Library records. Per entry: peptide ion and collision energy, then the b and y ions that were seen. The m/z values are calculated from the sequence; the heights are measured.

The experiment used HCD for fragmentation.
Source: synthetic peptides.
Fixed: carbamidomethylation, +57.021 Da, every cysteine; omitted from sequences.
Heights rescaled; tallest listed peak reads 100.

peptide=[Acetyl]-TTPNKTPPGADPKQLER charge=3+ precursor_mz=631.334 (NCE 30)
175.119 5 y1
304.162 1 y2
337.203 3 y5(2+)
385.730 100 y6(2+)
417.246 4 y3
440.232 1 b8(2+)
545.304 16 y4
555.799 5 y10(2+)
584.304 5 b5
604.325 29 y11(2+)
654.849 8 y12(2+)
673.399 6 y5
685.352 14 b6
718.896 3 y13(2+)
770.452 16 y6
775.918 2 y14(2+)
824.444 8 y15(2+)
879.457 2 b8
885.479 2 y7
936.479 1 b9
1013.537 2 y9
1110.590 4 y10
1122.543 11 b11
1207.643 5 y11

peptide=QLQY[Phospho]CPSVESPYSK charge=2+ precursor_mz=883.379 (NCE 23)
234.145 6 y2
242.150 8 b2
370.208 4 b3
494.261 40 y4
581.293 38 y5
613.238 31 b4
710.336 28 y6
762.807 45 y12(2+)
809.404 8 y7
819.349 7 y13(2+)
896.436 8 y8
993.489 100 y9
1153.519 53 y10
1396.549 38 y11
1524.608 6 y12

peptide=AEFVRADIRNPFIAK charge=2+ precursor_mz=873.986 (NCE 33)
147.113 10 y1
201.087 14 b2
218.150 14 y2
331.234 7 y3
348.155 19 b3
447.224 4 b4
529.791 14 b9(2+)
572.827 7 y10(2+)
575.355 15 y5
586.812 21 b10(2+)
603.325 11 b5
635.339 2 b11(2+)
674.362 2 b6
689.398 8 y6
708.873 12 b12(2+)
765.415 23 b13(2+)
773.946 36 y13(2+)
789.389 100 b7
800.933 18 b14(2+)
845.499 5 y7
902.473 4 b8
958.583 73 y8
1058.574 4 b9
1073.610 5 y9
1144.647 10 y10
1172.617 3 b10

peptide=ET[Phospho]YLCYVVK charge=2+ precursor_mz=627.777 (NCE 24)
147.113 36 y1
246.181 30 y2
311.064 6 b2
345.250 15 y3
391.217 3 y6(2+)
472.749 7 y7(2+)
474.127 3 b3
508.313 36 y4
587.211 3 b4
668.344 100 y5
781.428 63 y6
944.491 24 y7

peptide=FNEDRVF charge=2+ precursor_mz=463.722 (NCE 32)
166.086 38 y1
262.119 18 b2
421.256 28 y3
536.283 42 y4
662.289 7 b5
665.325 86 y5
761.358 7 b6
779.368 100 y6

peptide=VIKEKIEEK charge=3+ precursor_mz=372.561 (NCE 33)
147.113 55 y1
213.160 7 b2
259.645 2 y4(2+)
276.155 42 y2
323.692 2 y5(2+)
405.198 35 y3
452.261 68 y7(2+)
470.297 4 b4
508.803 23 y8(2+)
518.282 49 y4
646.377 48 y5
775.420 100 y6
903.515 28 y7

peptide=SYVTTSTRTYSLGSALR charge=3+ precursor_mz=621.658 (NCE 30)
175.119 2 y1
251.103 35 b2
350.171 6 b3
451.219 2 b4
503.294 9 y5
562.315 1 y10(2+)
612.838 5 y11(2+)
656.354 16 y12(2+)
703.410 5 y7
706.878 29 y13(2+)
757.402 100 y14(2+)
806.936 83 y15(2+)
866.473 1 y8
888.468 1 y16(2+)
967.521 1 y9

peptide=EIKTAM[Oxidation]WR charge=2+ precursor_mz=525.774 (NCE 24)
175.119 6 y1
243.134 9 b2
361.198 5 y2
371.229 4 b3
404.710 100 y6(2+)
461.252 56 y7(2+)
472.277 6 b4
508.234 4 y3
543.314 1 b5
579.271 31 y4
680.318 74 y5
808.413 33 y6
876.428 1 b7

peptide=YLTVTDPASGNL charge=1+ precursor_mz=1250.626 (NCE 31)
246.145 3 y2
277.155 15 b2
378.202 19 b3
390.198 12 y4
461.235 4 y5
477.271 2 b4
558.288 100 y6
673.315 8 y7
693.345 7 b6
774.363 4 y8
861.435 3 b8
1005.489 3 b10

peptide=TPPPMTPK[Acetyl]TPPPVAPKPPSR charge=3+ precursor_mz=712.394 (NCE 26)
199.108 14 b2
341.206 5 y6(2+)
376.724 6 y7(2+)
456.257 5 y4
474.785 4 y9(2+)
497.257 3 b9(2+)
523.311 10 y10(2+)
571.838 68 y11(2+)
625.301 9 b6
681.404 23 y6
752.441 10 y7
755.941 26 y14(2+)
806.464 4 y15(2+)
892.460 5 b8
920.511 16 y17(2+)
948.562 17 y9
969.037 100 y18(2+)
993.507 26 b9
1045.615 13 y10
1090.560 4 b10
1142.668 14 y11

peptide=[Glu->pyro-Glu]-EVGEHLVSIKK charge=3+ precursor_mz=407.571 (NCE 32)
147.113 60 y1
211.108 27 b2
238.166 7 y4(2+)
275.208 46 y2
344.242 2 y6(2+)
388.292 9 y3
412.771 62 y7(2+)
475.324 57 y4
477.293 2 y8(2+)
505.803 100 y9(2+)
534.231 39 b5
555.338 3 y10(2+)
574.392 34 y5
647.315 21 b6
687.476 26 y6
746.383 4 b7
824.535 7 y7
833.415 3 b8

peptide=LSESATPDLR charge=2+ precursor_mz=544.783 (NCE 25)
175.119 4 y1
201.123 48 b2
288.203 49 y2
301.169 2 y5(2+)
330.166 10 b3
380.203 1 y7(2+)
403.230 2 y3
417.198 10 b4
444.725 9 y8(2+)
488.235 16 b5
500.283 98 y4
589.283 7 b6
601.330 76 y5
672.367 50 y6
759.400 100 y7
801.362 3 b8
888.442 67 y8
975.474 44 y9

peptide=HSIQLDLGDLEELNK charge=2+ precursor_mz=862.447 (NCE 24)
147.113 14 y1
225.098 100 b2
261.156 45 y2
338.182 35 b3
374.240 22 y3
404.222 2 b7(2+)
466.241 42 b4
503.282 24 y4
546.788 8 b10(2+)
579.325 41 b5
611.309 13 b11(2+)
632.325 14 y5
675.830 10 b12(2+)
693.859 5 y12(2+)
694.352 50 b6
732.372 5 b13(2+)
745.409 34 y6
793.917 4 y14(2+)
807.436 35 b7
860.436 9 y7
864.457 9 b8
917.457 47 y8
979.484 36 b9
1030.542 52 y9
1092.568 19 b10
1145.568 61 y10
1221.611 31 b11
1258.652 45 y11
1350.654 40 b12
1386.711 48 y12
1463.738 40 b13
1499.795 78 y13
1577.781 14 b14
1586.827 39 y14